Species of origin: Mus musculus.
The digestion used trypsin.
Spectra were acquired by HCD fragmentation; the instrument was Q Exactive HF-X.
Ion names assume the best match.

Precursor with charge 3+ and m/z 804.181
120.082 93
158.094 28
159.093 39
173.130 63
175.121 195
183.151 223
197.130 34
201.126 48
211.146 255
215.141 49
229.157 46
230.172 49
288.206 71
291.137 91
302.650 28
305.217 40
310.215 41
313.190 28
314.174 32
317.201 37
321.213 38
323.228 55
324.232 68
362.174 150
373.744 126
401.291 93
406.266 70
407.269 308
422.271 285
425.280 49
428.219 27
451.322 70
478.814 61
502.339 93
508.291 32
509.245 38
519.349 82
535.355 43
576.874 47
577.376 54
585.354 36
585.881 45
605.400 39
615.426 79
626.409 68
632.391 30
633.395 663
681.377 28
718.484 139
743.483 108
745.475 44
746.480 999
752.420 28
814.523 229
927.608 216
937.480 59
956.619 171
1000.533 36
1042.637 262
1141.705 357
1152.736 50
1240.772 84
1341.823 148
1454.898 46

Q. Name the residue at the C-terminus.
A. Residue: arginine (R).

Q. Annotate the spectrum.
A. 175.121 (y1); 288.206 (y2); 401.291 (y3); 502.339 (y4); 615.426 (y5); 743.483 (y6); 814.523 (y7); 927.608 (y8); 1042.637 (y9); 1141.705 (y10); 1240.772 (y11); 1341.823 (y12); 1454.898 (y13); 406.266 (b1); 519.349 (b2); 633.395 (b3); 746.480 (b4); 956.619 (b6); 158.094 (y1-17); 1152.736 (b8-18); 605.400 (a3); 718.484 (a4); 173.130 (internal TV-28); 183.151 (internal IP-28); 197.130 (internal LT-18); 201.126 (internal TV); 211.146 (internal IP); 215.141 (internal LT); 313.190 (internal LAQ); 314.174 (internal VVD); 324.232 (internal IPL); 425.280 (internal PLLT); 428.219 (internal DLAQ); 305.217 (tag ion)

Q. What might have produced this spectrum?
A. [TMTpro]-TINIPLLTVVDLAQLTLLR (confident)

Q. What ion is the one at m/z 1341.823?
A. The ion observed at m/z 1341.823 is y12. It represents the last 12 residues (TVVDLAQLTLLR), charge 1+.

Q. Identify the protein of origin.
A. Lysosome membrane protein 2 (Scarb2, O35114), residues 135 to 153.

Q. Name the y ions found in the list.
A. y1, y2, y3, y4, y5, y6, y7, y8, y9, y10, y11, y12 and y13.

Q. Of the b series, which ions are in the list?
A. b1, b2, b3, b4 and b6.